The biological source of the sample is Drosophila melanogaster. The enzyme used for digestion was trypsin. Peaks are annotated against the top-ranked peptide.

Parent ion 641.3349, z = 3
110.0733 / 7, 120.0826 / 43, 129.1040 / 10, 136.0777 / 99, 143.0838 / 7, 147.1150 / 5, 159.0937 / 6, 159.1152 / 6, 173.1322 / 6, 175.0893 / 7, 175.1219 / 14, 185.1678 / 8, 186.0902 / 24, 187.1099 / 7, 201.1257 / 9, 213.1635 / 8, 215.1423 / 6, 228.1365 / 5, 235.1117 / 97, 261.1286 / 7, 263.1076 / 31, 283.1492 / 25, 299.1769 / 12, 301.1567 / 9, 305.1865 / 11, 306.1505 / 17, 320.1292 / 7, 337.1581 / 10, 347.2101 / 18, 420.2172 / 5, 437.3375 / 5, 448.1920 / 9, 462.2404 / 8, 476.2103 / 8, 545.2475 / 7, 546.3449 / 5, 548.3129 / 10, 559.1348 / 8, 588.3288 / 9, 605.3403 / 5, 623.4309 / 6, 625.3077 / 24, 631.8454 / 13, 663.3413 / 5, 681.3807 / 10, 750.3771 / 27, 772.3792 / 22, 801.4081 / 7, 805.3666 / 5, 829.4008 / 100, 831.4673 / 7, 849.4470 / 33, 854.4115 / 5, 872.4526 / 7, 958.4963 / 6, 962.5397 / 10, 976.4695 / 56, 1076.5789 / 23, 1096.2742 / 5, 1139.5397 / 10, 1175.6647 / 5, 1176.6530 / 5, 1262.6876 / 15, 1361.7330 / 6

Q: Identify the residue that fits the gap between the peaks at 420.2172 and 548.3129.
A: The gap amounts to 128.0957; the matching residue is lysine (K) at residue mass 128.0950.

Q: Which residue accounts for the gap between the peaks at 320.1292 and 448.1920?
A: The gap is 128.0628, which matches glutamine (Q), residue mass 128.0586.

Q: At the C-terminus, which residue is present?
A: Lysine, symbol K.

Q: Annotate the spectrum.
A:
  120.0826 imm(F)
  129.1040 y1-H2O+
  147.1150 y1+
  185.1678 int IV-CO
  186.0902 int GQ
  187.1099 y2-NH3+
  213.1635 int IV
  228.1365 int NI
  235.1117 a2+
  263.1076 b2+
  299.1769 int GQI
  301.1567 int SVN
  305.1865 y3+
  320.1292 b3+
  420.2172 y4+
  448.1920 b4+
  548.3129 y5+
  588.3288 y11++
  631.8454 y12++
  663.3413 y6+
  681.3807 y13++
  750.3771 y7+
  849.4470 y8+
  962.5397 y9+
  1076.5789 y10+
  1262.6876 y12+

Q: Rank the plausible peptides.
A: DFGQIVSVNIVSDKDTGK, 0.99

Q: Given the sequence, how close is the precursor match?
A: +1.9 ppm, based on a calculated m/z of 641.3337.

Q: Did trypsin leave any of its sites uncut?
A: 1 altogether: after K14.

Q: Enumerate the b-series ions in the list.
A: b2, b3 and b4.

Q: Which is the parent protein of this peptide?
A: Heterogeneous nuclear ribonucleoprotein 87F (Hrb87F, P48810), residues 137 to 154.